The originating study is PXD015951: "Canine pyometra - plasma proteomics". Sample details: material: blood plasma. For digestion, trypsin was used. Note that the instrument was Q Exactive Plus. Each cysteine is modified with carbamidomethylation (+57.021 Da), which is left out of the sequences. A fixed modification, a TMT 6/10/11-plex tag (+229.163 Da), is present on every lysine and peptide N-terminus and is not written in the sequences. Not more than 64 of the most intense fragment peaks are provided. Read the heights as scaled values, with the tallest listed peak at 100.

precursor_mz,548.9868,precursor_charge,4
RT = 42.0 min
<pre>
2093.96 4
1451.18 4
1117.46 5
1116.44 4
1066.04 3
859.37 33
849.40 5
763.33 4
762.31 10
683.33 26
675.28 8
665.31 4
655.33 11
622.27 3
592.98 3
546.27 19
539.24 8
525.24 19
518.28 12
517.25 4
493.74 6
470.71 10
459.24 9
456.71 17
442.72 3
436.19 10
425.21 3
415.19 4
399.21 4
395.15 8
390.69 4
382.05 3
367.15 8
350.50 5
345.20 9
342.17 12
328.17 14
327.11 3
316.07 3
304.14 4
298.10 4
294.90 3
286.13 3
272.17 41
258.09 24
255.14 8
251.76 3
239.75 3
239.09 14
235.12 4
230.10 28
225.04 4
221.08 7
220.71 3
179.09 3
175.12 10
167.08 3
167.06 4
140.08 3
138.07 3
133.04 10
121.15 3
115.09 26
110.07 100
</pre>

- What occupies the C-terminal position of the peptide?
  That is arginine (R).

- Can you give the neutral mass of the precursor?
  2191.918 Da, where the mass equals 4 times (m/z − 1.00728).

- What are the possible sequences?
  DNSHPCHPCPSCNEPR
Chance of being right: 0.99

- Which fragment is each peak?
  [(110.07, "H immonium"), (272.17, "y2"), (859.37, "y7"), (230.10, "PC-CO internal"), (683.33, "b4"), (258.09, "PC internal"), (546.27, "b3"), (342.17, "b4^2"), (518.28, "a3"), (655.33, "a4"), (436.19, "NSHP internal"), (175.12, "y1"), (762.31, "y6"), (470.71, "b6^2"), (133.04, "C(cam) immonium"), (345.20, "b1"), (459.24, "b2"), (255.14, "y2-NH3"), (539.24, "b7^2"), (675.28, "y5"), (395.15, "HPC internal"), (390.69, "b5^2"), (665.31, "b4-H2O"), (235.12, "HP internal"), (298.10, "CH internal")]

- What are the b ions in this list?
  b1, b2, b3, b4, b5, b6 and b7.

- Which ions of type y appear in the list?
  y1, y2, y5, y6 and y7.